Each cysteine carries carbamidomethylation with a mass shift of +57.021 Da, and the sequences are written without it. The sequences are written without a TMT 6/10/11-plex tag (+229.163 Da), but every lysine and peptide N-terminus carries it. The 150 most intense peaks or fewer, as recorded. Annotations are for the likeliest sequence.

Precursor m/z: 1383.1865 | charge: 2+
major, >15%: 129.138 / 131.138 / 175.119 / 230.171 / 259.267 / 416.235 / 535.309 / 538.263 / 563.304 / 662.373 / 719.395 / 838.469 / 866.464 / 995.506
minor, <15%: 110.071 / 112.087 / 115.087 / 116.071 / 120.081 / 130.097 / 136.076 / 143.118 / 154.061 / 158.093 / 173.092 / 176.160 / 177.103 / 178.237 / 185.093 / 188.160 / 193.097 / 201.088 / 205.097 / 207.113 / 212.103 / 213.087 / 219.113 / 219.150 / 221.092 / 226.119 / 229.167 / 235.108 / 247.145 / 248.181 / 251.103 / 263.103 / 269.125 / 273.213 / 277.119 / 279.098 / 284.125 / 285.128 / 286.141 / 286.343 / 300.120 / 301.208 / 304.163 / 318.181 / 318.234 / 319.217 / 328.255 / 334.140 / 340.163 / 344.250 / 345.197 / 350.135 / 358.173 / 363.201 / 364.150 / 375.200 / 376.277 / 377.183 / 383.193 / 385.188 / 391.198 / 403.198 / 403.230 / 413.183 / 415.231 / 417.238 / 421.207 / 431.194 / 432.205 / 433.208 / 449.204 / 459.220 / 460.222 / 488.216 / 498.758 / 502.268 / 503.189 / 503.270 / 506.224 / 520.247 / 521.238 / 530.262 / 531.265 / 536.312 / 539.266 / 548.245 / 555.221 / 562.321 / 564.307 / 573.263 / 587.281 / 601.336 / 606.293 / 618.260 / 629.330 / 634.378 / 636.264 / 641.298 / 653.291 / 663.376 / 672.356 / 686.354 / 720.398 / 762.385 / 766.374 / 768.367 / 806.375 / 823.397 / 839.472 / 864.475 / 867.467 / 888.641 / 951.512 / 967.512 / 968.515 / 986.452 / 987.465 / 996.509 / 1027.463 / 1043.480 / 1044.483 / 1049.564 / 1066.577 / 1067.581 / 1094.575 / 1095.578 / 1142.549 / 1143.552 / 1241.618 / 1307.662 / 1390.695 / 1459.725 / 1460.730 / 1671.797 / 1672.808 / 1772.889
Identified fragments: 175.119: y1 +R, 304.163: y2 +E, 375.200: y3 +A, 538.263: y4 +Y, 653.291: y5 +D, 766.374: y6 +L, 823.397: y7 +G, 986.452: y8 +Y, 1043.480: y9 +G, 1142.549: y10 +V, 1241.618: y11 +V, 1459.725: y13 +AF, 1671.797: y15 +PD, 301.208: b1 +A, 416.235: b2 +D, 563.304: b3 +F, 662.373: b4 +V, 719.395: b5 +G, 866.464: b6 +F, 995.506: b7 +E, 1094.575: b8 +V, 158.093: y1-NH3, 358.173: y3-NH3, 520.247: y4-H2O, 521.238: y4-NH3, 636.264: y5-NH3, 806.375: y7-NH3, 273.213: a1, 535.309: a3, 634.378: a4, 838.469: a6, 967.512: a7, 1066.577: a8, 173.092: AE-CO internal, 177.103: GF-CO internal, 185.093: PD-CO internal, 193.097: GY-CO internal, 201.088: AE internal, 205.097: GF internal, 207.113: YA-CO internal, 213.087: PD internal, 219.113: AF internal, 219.150: FV-CO internal, 221.092: GY internal, 235.108: YA internal, 247.145: FV internal, 251.103: DY-CO internal, 263.103: DF internal, 277.119: FE internal, 279.098: DY internal, 284.125: PDA internal, 286.141: GLD internal, 318.181: AFV internal, 334.140: GFE internal, 350.135: DYA internal, 364.150: YAE internal, 377.183: VGYG internal, 383.193: VPDA internal, 391.198: GYGL internal, 431.194: PDAF internal, 433.208: VGFE internal, 449.204: YGLD internal, 530.262: PDAFV internal, 629.330: PDAFVV internal, 112.087: imm. R-NH3, 120.081: imm. F, 136.076: imm. Y, 230.171: intact tag, 129.138: reporter, 131.138: reporter, 285.128: PDA internal iso1, 417.238: b2 iso1, 531.265: PDAFV internal iso1, 536.312: a3 iso1, 539.266: y4 iso1, 564.307: b3 iso1, 663.376: b4 iso1, 720.398: b5 iso1, 839.472: a6 iso1, 867.467: b6 iso1, 968.515: a7 iso1, 996.509: b7 iso1, 1044.483: y9 iso1, 1067.581: a8 iso1, 1095.578: b8 iso1, 1143.552: y10 iso1
Interpretation: ADFVGFEVPDAFVVGYGLDYAER
Confidence in the match: firm, 99%
Modified residues: only the fixed ones
Formula: C127[13C]4H186N27[15N]O38
Monoisotopic mass: 2764.3587 Da
Precursor mass error: -0.1 ppm
Share of listed intensity explained: 80%
Bond coverage: 20 of 22
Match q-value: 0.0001
From protein: Hypoxanthine-guanine phosphoribosyltransferase (hprT, P37472)
Observed mass: 2764.358 Da

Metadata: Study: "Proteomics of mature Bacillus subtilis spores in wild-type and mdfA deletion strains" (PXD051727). This one is from Bacillus subtilis PY79. Experimental condition: strain: PY79; material: mature spores; extract: high pH reversed-phase peptide fraction; fraction: 4. The proteins had been digested by trypsin. Measured on Orbitrap Fusion.